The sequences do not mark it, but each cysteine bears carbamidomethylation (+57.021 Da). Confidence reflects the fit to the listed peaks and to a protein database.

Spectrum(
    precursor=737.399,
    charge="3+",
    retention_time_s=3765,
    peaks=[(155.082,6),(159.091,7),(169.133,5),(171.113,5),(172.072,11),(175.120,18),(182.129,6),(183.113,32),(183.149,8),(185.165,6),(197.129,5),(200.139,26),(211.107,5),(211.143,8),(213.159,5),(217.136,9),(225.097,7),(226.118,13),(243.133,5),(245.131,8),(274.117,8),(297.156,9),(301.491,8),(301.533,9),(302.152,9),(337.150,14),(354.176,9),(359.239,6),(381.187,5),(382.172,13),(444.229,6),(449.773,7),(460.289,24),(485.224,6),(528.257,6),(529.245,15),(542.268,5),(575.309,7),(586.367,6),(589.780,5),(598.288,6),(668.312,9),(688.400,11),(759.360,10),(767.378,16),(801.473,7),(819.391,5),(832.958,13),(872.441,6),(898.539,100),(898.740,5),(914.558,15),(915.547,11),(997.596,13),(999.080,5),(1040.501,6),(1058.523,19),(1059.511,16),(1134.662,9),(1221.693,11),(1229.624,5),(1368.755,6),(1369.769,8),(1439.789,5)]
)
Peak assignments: 175.12 [y1], 359.24 [y3], 460.29 [y4], 575.31 [y5], 688.40 [y6], 801.47 [y7], 898.54 [y8], 449.77 [y8^2], 997.60 [y9], 1134.66 [y10], 1221.69 [y11], 1368.76 [y12], 1439.79 [y13], 832.96 [y15^2], 211.11 [b2-NH3], 381.19 [b4-H2O], 382.17 [b4-NH3], 528.26 [b5-H2O], 529.25 [b5-NH3], 1058.52 [b10-H2O], 598.29 [b11-H2O^2], 200.14 [a2], 169.13 [int. VP-CO], 172.07 [int. GN], 183.15 [int. PL-CO], 197.13 [int. VP], 211.14 [int. PL], 225.10 [int. SH], 226.12 [int. PQ], 297.16 [int. PQA], 668.31 [int. PQAFSH], 1369.77 [y12 13C]
Best candidate: QVGNFPQAFSHVPLIDTALR
ID confidence: confident, 99%
Modified residues: none; Matched intensity: 60%; Protein: Glycoside hydrolase family 15 protein (OGH68_07680, A0ABY6IHE8); Organism: Streptomyces peucetius; Neutral mass: 2209.175 Da; Order not shown by the fragments: Q1-F5, P6-Q7, A18-L19

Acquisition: Origin (species): Streptomyces peucetius subsp. caesius. The protein sample was treated with trypsin for digestion. Instrument: Q Exactive HF (fragmentation by HCD).